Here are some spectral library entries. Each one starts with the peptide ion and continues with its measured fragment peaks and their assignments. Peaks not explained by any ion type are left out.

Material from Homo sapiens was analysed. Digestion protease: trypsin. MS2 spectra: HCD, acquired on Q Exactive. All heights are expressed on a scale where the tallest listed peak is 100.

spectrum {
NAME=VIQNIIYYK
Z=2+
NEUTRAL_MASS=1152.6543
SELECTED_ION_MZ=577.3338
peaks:
101.071;22.2 = immonium Q
129.102;32.6 = y1-H2O
130.086;12.4 = y1-NH3
136.075;95.8 = immonium Y
147.112;29.1 = y1
185.164;100.0 = a2
213.159;20.3 = b2
228.132;15.2 = internal-NI
242.149;16.1 = internal-IQ
243.107;16.1 = internal-QN
310.173;18.5 = y2
341.217;14.3 = b3
356.191;25.4 = internal-IQN
469.272;10.7 = internal-IQNI
473.237;29.3 = y3
586.320;29.3 = y4
813.448;18.2 = y6
924.474;24.0 = y7-NH3
941.498;23.0 = y7
}
How sure: firm

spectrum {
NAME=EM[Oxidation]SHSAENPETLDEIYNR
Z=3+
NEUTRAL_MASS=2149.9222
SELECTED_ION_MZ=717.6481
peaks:
110.071;9.3 = immonium H
136.075;20.1 = immonium Y
175.119;24.4 = y1
187.143;19.9 = internal-TL-CO
199.107;22.9 = internal-PE-CO
201.122;9.2 = internal-LD-CO
212.102;16.3 = internal-NP
215.138;14.9 = internal-TL
227.102;49.3 = internal-PE
229.118;8.6 = internal-LD
272.132;11.2 = y2-NH3
289.160;9.6 = y2
310.139;27.7 = internal-PET-H2O
328.149;10.6 = internal-PET
358.157;8.2 = internal-LDE
451.669;11.4 = b8++
452.224;33.4 = y3
500.197;10.6 = b9++
565.304;38.5 = y4
615.238;14.0 = b11++
616.798;9.2 = y10-NH3++
625.306;12.0 = y10++
641.236;10.7 = b6-H2O
659.240;10.3 = b6
694.352;48.7 = y5
770.274;9.6 = b7-H2O
788.282;24.5 = b7
809.373;100.0 = y6
838.326;9.1 = b8-CH4SO
874.330;10.1 = a8
884.316;31.0 = b8-H2O
902.325;90.7 = b8
922.460;42.3 = y7
1023.506;79.4 = y8
1152.553;10.2 = y9
1211.456;7.7 = b11-H2O
}
How sure: firm

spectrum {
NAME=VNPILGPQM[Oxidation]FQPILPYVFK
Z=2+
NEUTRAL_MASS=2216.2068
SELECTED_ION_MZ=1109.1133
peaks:
101.071;17.3 = immonium Q
120.081;15.9 = immonium F
129.103;15.0 = y1-H2O
183.149;89.4 = internal-PI-CO
211.143;70.9 = internal-PI
214.118;87.7 = b2
226.117;15.8 = internal-PQ
261.122;19.8 = internal-PY
283.177;13.2 = a3
294.180;34.8 = y2
311.170;54.1 = b3
324.227;30.9 = internal-PIL
325.184;15.6 = internal-NPI
360.191;24.1 = internal-PYV
373.152;14.8 = internal-PQM[Oxidation]
393.249;24.1 = y3
396.259;20.6 = a4
407.228;14.3 = b4-NH3
424.254;34.9 = b4
537.334;12.2 = b5
594.361;16.9 = b6
653.364;100.0 = y5
766.445;12.1 = y6
812.427;16.8 = y13++
976.585;60.9 = y8
1616.870;24.8 = y14-CH4SO
1680.864;21.1 = y14
}
How sure: firm

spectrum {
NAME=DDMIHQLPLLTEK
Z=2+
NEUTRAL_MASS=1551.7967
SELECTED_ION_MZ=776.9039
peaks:
104.053;62.1 = immonium M
110.071;100.0 = immonium H
129.102;79.1 = y1-H2O
130.086;44.0 = y1-NH3
147.112;58.7 = y1
231.060;27.7 = b2
276.155;33.5 = y2
324.225;30.4 = internal-LPL
362.100;41.0 = b3
377.200;55.9 = y3
539.813;48.7 = y9++
612.237;28.1 = b5
700.422;55.9 = y6
740.296;43.4 = b6
813.498;32.6 = y7
853.379;50.5 = b7
941.554;37.4 = y8
1063.514;40.4 = b9
1078.619;44.2 = y9
}
How sure: firm

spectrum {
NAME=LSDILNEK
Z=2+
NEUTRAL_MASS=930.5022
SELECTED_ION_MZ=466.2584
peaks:
102.055;8.6 = immonium E
129.102;40.6 = y1-H2O
130.086;16.5 = y1-NH3
147.112;30.1 = y1
173.128;90.3 = a2
183.112;15.1 = b2-H2O
199.180;10.2 = internal-IL-CO
201.123;66.7 = b2
203.066;8.8 = internal-SD
227.175;7.2 = internal-IL
228.133;17.3 = internal-LN
229.118;21.6 = internal-DI
244.091;12.3 = internal-NE
258.143;17.6 = y2-H2O
276.154;27.0 = y2
298.139;19.3 = b3-H2O
316.149;44.2 = b3
342.200;9.1 = internal-DIL
357.177;9.3 = internal-LNE
373.170;33.7 = y3-NH3
390.196;75.4 = y3
429.232;6.8 = b4
486.256;8.4 = y4-NH3
503.281;52.4 = y4
616.364;31.6 = y5
731.391;60.1 = y6
800.414;10.1 = y7-H2O
818.423;100.0 = y7
}
How sure: firm